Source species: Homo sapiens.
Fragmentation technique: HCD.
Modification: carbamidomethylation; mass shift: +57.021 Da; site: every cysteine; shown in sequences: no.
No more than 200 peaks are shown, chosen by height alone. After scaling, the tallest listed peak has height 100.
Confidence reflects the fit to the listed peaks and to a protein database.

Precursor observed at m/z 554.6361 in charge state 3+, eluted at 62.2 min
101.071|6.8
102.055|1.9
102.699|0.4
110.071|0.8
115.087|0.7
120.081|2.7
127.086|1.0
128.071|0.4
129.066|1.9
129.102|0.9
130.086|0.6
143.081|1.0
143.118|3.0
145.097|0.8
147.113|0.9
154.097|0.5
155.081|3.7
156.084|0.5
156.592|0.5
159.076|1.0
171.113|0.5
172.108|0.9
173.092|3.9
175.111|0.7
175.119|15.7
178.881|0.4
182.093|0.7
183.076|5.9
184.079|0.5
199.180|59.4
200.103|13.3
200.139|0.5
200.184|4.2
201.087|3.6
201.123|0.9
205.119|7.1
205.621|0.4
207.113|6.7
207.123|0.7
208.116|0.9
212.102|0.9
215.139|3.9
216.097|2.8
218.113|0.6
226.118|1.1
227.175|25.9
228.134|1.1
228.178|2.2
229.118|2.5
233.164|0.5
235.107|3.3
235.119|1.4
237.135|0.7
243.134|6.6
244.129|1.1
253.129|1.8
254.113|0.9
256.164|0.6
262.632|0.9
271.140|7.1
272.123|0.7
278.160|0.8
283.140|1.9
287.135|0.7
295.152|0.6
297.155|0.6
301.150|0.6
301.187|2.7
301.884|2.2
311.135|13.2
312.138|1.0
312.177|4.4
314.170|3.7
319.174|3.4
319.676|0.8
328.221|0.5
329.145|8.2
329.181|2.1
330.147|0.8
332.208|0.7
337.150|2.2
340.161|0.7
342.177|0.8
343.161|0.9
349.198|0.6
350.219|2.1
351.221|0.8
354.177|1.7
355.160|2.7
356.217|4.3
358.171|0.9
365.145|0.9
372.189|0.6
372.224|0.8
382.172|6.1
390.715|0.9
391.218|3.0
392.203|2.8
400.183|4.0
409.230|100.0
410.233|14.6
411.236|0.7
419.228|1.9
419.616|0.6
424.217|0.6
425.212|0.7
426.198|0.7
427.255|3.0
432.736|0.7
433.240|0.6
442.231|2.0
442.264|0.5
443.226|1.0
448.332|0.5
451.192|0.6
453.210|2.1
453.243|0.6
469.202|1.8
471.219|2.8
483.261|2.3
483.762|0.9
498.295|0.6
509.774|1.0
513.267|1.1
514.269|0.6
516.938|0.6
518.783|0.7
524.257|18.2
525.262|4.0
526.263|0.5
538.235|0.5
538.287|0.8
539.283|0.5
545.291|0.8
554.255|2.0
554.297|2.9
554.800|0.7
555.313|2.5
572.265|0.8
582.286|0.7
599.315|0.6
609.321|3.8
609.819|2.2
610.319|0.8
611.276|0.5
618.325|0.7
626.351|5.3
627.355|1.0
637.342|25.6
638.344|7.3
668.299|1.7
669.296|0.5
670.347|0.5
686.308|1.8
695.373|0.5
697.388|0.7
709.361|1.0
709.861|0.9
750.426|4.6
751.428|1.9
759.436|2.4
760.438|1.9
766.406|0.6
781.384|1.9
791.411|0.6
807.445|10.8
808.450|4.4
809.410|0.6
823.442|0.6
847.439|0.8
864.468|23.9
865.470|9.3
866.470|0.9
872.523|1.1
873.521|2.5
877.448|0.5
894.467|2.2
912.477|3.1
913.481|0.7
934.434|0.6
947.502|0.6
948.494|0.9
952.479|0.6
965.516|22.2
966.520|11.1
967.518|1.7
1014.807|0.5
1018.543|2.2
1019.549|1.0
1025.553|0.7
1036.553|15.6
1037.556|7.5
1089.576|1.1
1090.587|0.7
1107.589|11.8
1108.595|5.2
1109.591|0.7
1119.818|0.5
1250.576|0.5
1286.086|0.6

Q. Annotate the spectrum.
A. 175.119: y1; 312.177: y2; 156.592: y2++; 409.230: y3; 205.119: y3++; 524.257: y4; 262.632: y4++; 637.342: y5; 319.174: y5++; 750.426: y6; 807.445: y7; 864.468: y8; 432.736: y8++; 965.516: y9; 483.261: y9++; 1036.553: y10; 518.783: y10++; 1107.589: y11; 618.325: y12++; 227.175: b2; 356.217: b3; 427.255: b4; 626.351: b6; 697.388: b7; 912.477: b10; 1025.553: b11; 295.152: y2-NH3; 391.218: y3-H2O; 392.203: y3-NH3; 847.439: y8-NH3; 947.502: y9-H2O; 948.494: y9-NH3; 1018.543: y10-H2O; 509.774: y10-H2O++; 1089.576: y11-H2O; 545.291: y11-H2O++; 709.361: y14-H2O++; 538.287: b5-NH3; 609.321: b6-NH3; 894.467: b10-H2O; 199.180: a2; 328.221: a3; 115.087: int(AA-CO); 143.081: int(AA); 143.118: int(GI-CO); 145.097: int(AT-CO); 155.081: int(AT-H2O); 159.076: int(TG); 171.113: int(GI); 172.108: int(AQ-CO); 173.092: int(AT); 183.076: int(EA-H2O); 200.103: int(AQ); 201.087: int(EA); 201.123: int(ID-CO); 207.123: int(PH-CO); 215.139: int(LE-CO); 216.097: int(TGG); 226.118: int(AAT-H2O); 228.134: int(GGI); 229.118: int(ID); 235.119: int(PH); 243.134: int(LE); 244.129: int(AAT); 271.140: int(AQA); 287.135: int(ATGG); 301.150: int(AATG); 311.135: int(EAQ-H2O); 314.170: int(LEA); 329.145: int(EAQ); 329.181: int(TGGI); 342.177: int(AQAA); 372.189: int(QAAT); 400.183: int(EAQA); 442.231: int(LEAQ); 101.071: imm Q; 102.055: imm E; 110.071: imm H; 156.084: int(AT-H2O) M+1; 184.079: int(EA-H2O) M+1; 200.184: a2 M+1; 205.621: y3++ M+1; 228.178: b2 M+1; 312.138: int(EAQ-H2O) M+1; 319.676: y5++ M+1; 330.147: int(EAQ) M+1; 410.233: y3 M+1; 411.236: y3 M+2; 433.240: y8++ M+1; 483.762: y9++ M+1; 525.262: y4 M+1; 526.263: y4 M+2; 610.319: b6-NH3 M+1; 627.355: b6 M+1; 638.344: y5 M+1; 709.861: y14-H2O++ M+1; 751.428: y6 M+1; 808.450: y7 M+1; 865.470: y8 M+1; 866.470: y8 M+2; 913.481: b10 M+1; 966.520: y9 M+1; 967.518: y9 M+2; 1019.549: y10-H2O M+1; 1037.556: y10 M+1; 1090.587: y11-H2O M+1; 1108.595: y11 M+1; 1109.591: y11 M+2

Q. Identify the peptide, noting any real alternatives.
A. LLEAQAATGGIIDPHR (almost certain, 99%)

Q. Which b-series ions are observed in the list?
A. b2, b3, b4, b6, b7, b10 and b11.

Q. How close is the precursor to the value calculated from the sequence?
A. The theoretical m/z is 554.6372, which gives an error of -1.9 ppm.

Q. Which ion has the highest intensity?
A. Ion y3 is the peak at m/z 409.230: the last 3 residues (PHR), charge 1+.

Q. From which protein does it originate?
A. Desmoplakin (DSP, P15924), residues 2048 to 2063.